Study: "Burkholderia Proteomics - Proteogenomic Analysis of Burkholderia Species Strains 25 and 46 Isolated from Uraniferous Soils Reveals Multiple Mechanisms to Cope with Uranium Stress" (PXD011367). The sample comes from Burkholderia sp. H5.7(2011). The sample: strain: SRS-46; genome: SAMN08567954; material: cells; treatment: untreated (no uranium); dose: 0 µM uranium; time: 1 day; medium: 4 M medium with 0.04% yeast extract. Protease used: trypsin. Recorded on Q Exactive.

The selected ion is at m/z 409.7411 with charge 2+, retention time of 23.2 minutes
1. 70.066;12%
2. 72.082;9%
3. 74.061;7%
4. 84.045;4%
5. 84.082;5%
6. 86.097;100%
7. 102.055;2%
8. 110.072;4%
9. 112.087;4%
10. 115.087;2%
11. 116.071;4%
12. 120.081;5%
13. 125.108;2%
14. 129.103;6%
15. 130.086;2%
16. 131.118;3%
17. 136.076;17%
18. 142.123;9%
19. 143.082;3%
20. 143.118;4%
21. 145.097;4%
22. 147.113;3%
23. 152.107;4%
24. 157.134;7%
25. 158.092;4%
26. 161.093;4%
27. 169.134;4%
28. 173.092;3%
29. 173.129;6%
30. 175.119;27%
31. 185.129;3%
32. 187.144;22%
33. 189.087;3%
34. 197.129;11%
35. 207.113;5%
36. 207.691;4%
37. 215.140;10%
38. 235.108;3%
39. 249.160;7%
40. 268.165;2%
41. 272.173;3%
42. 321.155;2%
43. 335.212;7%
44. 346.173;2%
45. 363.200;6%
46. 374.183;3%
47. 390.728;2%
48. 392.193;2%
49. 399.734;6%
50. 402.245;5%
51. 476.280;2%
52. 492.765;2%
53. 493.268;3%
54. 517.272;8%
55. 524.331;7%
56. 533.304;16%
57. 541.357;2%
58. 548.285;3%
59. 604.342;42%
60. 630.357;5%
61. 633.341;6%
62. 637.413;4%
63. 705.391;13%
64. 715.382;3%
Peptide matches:
1. ITAGLTSR: 0.50
2. LTAGLTSR: 0.50
Mass alone cannot separate the I and L versions.
Precursor neutral mass: 817.468 Da
Interpreted peaks for the first candidate: 74.06 = immonium T, 86.10 = immonium L/I, 112.09 = immonium R-NH3, 145.10 = internal TA-CO, 158.09 = y1-NH3, 161.09 = internal TS-CO, 173.09 = internal TA, 175.12 = y1, 187.14 = a2, 189.09 = internal TS, 197.13 = b2-H2O, 215.14 = b2, 268.17 = b3-H2O, 346.17 = y3-NH3, 363.20 = y3, 476.28 = y4, 533.30 = y5, 604.34 = y6, 705.39 = y7